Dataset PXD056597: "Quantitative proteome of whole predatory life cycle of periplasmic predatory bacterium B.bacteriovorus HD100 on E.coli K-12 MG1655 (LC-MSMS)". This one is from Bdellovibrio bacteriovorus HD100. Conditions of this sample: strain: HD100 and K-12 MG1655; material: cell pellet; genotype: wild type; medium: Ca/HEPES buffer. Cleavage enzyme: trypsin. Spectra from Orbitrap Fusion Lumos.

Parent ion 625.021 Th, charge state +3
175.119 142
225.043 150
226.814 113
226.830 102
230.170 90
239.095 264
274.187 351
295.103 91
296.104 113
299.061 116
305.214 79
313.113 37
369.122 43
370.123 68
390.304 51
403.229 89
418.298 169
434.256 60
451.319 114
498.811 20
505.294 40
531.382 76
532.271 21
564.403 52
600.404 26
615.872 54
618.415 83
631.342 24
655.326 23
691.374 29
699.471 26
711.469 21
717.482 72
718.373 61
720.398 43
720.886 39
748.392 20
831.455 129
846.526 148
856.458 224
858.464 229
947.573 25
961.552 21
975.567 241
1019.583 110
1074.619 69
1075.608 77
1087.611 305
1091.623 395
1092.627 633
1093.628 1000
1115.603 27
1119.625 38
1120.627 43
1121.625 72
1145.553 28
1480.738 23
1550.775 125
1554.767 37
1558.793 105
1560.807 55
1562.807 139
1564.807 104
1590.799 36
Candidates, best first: {"(+304.21)-EAWGEREFIK(+304.21)": 0.70, "(+304.21)-EAWGEREFLK(+304.21)": 0.15}
Precursor neutral mass: 1872.041 Da
Fragment assignments, assuming the first: 274.187 = y(2)-NH3²⁺, 305.214 = tag ion, 434.256 = b(1), 451.319 = y(1), 498.811 = y(5)²⁺, 505.294 = b(2), 564.403 = y(2), 655.326 = b(8)²⁺, 691.374 = b(3), 711.469 = y(3), 720.398 = y(9)²⁺, 748.392 = b(4), 1145.553 = b(7)-NH3